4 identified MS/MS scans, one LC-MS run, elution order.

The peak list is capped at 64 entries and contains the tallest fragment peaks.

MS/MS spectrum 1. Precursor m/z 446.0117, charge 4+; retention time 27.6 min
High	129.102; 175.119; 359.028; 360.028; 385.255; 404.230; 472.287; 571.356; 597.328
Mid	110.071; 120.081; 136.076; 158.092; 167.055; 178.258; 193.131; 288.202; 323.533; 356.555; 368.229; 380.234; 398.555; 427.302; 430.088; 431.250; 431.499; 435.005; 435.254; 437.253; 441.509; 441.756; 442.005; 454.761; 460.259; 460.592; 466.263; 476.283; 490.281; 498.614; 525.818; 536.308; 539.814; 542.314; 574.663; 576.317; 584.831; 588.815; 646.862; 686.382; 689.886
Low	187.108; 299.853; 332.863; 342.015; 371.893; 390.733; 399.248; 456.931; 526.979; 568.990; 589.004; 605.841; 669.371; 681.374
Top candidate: RAGTVRRQAVDVSPLR
Assignment confidence: near certain
Modified residues: none
Precursor mass error: -0.2 ppm
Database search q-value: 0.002
Fragment ions: y1 at 175.119, y2 at 288.202, y3 at 385.255, y3++ at 193.131, y4 at 472.287, y5 at 571.356, y6 at 686.382, y15+++ at 542.314, b7++ at 399.248, b9+++ at 332.863, b11++ at 605.841, b11+++ at 404.230, b12+++ at 437.253, b13+++ at 466.263, b14+++ at 498.614, b15+++ at 536.308, y1-NH3 at 158.092, y3-NH3 at 368.229, b7-NH3++ at 390.733, b8-NH3++ at 454.761, b9-NH3++ at 490.281, b10-NH3++ at 539.814, b11-NH3++ at 597.328, b12-NH3++ at 646.862, b13-H2O++ at 689.886, parent-H2O++++ at 441.509, parent-NH3++++ at 441.756, internal-VS at 187.108, parent-NH3++++ isotope at 442.005

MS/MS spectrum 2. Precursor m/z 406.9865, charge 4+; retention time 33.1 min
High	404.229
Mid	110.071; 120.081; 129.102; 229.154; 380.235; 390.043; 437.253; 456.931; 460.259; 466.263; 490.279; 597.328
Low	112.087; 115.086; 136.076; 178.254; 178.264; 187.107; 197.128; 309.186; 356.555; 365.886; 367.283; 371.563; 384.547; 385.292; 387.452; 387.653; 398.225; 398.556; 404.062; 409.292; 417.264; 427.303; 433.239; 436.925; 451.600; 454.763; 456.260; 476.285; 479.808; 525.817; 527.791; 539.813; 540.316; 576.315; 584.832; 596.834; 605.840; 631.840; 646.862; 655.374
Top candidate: RAGTVRRQAVDVSPL
Assignment confidence: very likely
Modified residues: none
Precursor mass error: +0.0 ppm
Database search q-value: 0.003
Fragment ions: y2 at 229.154, y14+++ at 490.279, b8+++ at 309.186, b10+++ at 365.886, b11++ at 605.840, b11+++ at 404.229, b12++ at 655.374, b12+++ at 437.253, b13+++ at 466.263, b8-NH3++ at 454.763, b10-NH3++ at 539.813, b11-H2O++ at 596.834, b11-NH3++ at 597.328, b12-NH3++ at 646.862, internal-VS at 187.107, immonium R-NH3 at 112.087, b10-NH3++ isotope at 540.316

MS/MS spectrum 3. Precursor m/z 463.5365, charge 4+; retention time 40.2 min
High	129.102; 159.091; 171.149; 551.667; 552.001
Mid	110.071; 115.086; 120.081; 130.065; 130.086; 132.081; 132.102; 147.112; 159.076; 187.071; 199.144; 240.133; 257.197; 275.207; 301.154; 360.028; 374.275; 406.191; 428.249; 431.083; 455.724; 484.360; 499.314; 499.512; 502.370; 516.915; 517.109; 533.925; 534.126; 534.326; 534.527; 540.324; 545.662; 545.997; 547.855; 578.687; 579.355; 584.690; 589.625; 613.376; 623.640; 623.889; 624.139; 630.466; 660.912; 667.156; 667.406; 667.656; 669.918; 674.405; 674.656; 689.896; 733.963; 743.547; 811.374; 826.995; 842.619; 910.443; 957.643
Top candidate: VVGEKIMHDVIKKVKK
Assignment confidence: near certain
Modified residues: none
Precursor mass error: -0.4 ppm
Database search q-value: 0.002
Fragment ions: y1 at 147.112, y2 at 275.207, y3 at 374.275, y4 at 502.370, y5 at 630.466, y6 at 743.547, y7 at 842.619, y8 at 957.643, y9++ at 547.855, y10++ at 613.376, y11++ at 669.918, y12++ at 733.963, y14++ at 826.995, y14+++ at 551.667, y15+++ at 584.690, b2 at 199.144, y1-H2O at 129.102, y1-NH3 at 130.086, y2-H2O at 257.197, y4-H2O at 484.360, y11-H2O++ at 660.912, a2 at 171.149, internal-GEKI at 428.249, immonium H at 110.071, y14+++ isotope at 552.001

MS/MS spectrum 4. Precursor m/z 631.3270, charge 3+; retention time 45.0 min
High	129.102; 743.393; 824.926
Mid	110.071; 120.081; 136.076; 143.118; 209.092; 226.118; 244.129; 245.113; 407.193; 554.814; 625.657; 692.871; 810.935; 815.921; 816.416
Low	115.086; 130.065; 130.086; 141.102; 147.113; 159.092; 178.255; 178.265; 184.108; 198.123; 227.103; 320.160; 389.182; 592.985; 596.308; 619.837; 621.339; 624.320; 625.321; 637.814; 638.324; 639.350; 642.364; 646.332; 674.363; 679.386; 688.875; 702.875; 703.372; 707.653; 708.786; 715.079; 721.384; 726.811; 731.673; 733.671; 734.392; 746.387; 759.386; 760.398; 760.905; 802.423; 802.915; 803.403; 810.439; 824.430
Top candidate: DKYTFELSRRTHLPE
Assignment confidence: very likely
Modified residues: none
Precursor mass error: +0.2 ppm
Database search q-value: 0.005
Fragment ions: y2 at 245.113, y5 at 596.308, y9++ at 554.814, y11++ at 692.871, y12++ at 743.393, y13++ at 824.926, y14+++ at 592.985, b2 at 244.129, b3 at 407.193, b13++ at 824.430, y6-H2O at 734.392, y13-NH3++ at 816.416, b2-H2O at 226.118, b2-NH3 at 227.103, b3-H2O at 389.182, b13-NH3++ at 815.921, parent-H2O+++ at 625.321, immonium H at 110.071, immonium F at 120.081, immonium Y at 136.076, parent-H2O+++ isotope at 625.657

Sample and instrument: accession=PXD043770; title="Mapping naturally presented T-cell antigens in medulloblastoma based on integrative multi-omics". This one is from Homo sapiens. Conditions of this sample: material: brain tumor tissue; clinical group: medulloblastoma; extract: HLA class II immunoprecipitation (Tü39 and L243). The peptides were not produced by a protease digestion step. Instrument = Orbitrap Fusion Lumos; fragmentation = HCD.